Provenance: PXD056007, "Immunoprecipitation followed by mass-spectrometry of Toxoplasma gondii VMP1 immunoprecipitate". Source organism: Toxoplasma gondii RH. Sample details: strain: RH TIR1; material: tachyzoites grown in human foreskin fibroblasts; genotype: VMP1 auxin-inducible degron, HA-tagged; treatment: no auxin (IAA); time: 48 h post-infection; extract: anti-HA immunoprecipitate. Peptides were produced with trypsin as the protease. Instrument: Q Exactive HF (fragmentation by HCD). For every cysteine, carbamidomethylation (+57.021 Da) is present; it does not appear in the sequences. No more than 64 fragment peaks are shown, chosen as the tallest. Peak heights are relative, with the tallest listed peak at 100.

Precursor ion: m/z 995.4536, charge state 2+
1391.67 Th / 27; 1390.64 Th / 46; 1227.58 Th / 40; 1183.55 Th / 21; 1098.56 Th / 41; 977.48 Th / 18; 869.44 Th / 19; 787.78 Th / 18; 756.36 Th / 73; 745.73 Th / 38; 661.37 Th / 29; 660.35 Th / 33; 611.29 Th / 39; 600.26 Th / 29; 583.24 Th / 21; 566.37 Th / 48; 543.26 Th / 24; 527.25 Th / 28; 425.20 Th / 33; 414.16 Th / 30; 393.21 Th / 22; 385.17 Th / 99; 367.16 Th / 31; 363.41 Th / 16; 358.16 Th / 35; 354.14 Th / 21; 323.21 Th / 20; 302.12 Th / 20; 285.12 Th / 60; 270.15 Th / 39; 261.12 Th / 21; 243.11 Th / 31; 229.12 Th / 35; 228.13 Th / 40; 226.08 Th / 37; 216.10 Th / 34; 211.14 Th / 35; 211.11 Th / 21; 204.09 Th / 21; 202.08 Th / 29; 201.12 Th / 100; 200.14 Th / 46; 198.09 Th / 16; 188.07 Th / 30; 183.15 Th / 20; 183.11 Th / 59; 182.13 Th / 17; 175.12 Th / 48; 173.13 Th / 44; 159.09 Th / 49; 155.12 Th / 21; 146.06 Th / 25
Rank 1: DIENQYETQITQIEHE (confident)
Calculated mass: 1988.8963 Da
Error: -1.8 ppm
Share of listed intensity explained: 32%
Bonds covered: 10 of 15
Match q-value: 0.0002
Protein: Keratin, type I cytoskeletal 9 (KRT9, P35527)
Protein positions: 340-355
Species: Homo sapiens
Observed mass: 1988.893 Da
Residues whose order the peaks leave open: D1-I2, N4-Q5, T8-Q9, T11-Q12, H15-E16
Labelled peaks: 285.12 -> y2, 414.16 -> y3, 527.25 -> y4, 756.36 -> y6, 869.44 -> y7, 1098.56 -> y9, 1227.58 -> y10, 1390.64 -> y11, 229.12 -> b2, 358.16 -> b3, 600.26 -> b5, 211.11 -> b2-H2O, 583.24 -> b5-NH3, 201.12 -> a2